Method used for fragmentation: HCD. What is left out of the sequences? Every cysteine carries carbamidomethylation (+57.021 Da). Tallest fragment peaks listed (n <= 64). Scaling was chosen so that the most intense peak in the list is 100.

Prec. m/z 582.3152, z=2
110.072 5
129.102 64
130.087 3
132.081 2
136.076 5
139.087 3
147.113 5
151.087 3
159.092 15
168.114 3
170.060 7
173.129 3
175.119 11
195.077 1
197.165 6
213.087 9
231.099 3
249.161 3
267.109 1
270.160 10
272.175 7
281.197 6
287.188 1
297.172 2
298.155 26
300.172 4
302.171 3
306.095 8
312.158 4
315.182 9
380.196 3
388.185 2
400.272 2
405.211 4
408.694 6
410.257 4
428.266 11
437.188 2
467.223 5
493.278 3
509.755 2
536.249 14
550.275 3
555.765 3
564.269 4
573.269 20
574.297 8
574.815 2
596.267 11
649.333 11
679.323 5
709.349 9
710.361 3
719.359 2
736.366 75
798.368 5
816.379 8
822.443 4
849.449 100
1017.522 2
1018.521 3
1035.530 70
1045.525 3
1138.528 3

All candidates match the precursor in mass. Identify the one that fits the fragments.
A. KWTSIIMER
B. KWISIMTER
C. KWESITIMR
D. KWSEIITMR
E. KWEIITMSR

B fits best. The b and y ions that match come to 4 for A, 9 for B, 4 for C, 4 for D and 4 for E.

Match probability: 99%
Assignments:
  159.092 Imm-W
  175.119 y1
  213.087 internal TE-H2O
  231.099 internal TE
  272.175 internal WI-CO
  287.188 a2
  297.172 b2-H2O
  298.155 b2-NH3
  300.172 internal WI
  315.182 b2
  388.185 y3-NH3
  400.272 a3
  405.211 y3
  410.257 b3-H2O
  428.266 b3
  509.755 y8-NH3++
  536.249 y4
  649.333 y5
  736.366 y6
  849.449 y7
  1017.522 y8-H2O
  1018.521 y8-H2O M+1
  1035.530 y8